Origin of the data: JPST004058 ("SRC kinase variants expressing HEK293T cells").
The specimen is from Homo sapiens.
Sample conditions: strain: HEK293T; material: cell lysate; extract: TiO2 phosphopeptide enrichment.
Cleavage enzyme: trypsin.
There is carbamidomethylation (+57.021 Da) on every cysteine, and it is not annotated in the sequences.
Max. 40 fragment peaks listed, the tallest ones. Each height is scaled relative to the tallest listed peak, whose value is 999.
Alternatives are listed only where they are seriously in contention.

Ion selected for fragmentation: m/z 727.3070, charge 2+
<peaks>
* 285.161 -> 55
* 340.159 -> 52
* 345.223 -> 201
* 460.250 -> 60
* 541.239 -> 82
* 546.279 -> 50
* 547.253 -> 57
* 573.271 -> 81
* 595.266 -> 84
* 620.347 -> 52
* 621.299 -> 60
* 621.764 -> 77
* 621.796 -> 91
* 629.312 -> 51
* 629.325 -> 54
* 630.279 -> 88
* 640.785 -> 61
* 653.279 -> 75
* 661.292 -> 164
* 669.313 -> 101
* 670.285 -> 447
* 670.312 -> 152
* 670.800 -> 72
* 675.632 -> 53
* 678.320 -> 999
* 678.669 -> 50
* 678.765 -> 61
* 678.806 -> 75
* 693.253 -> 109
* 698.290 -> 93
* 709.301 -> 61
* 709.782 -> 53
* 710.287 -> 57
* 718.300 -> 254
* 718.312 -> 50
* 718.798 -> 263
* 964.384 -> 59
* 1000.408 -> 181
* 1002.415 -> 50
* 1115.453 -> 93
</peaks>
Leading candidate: NPQNSSQS[Phospho]ADGLR (probable, 85%); NPQNSS[Phospho]QSADGLR (outside chance, 10%)
PTMs: phosphorylation on S8
Precursor error: -0.0 ppm
Matched intensity: 63%
Bond coverage: 8 of 12
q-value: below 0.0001
Organism: Homo sapiens
Fragment assignments under the best match:
b3	340.159
y3	345.223
y4	460.250
b5	541.239
y12-H3PO4^2	621.299
y11^2	621.764
y12-H3PO4^2 13C	621.796
y12-H2O^2	661.292
y12^2	670.285
parent-H3PO4^2	678.320
y6	698.290
parent-H2O^2	718.300
parent-NH3^2	718.798
y9	1000.408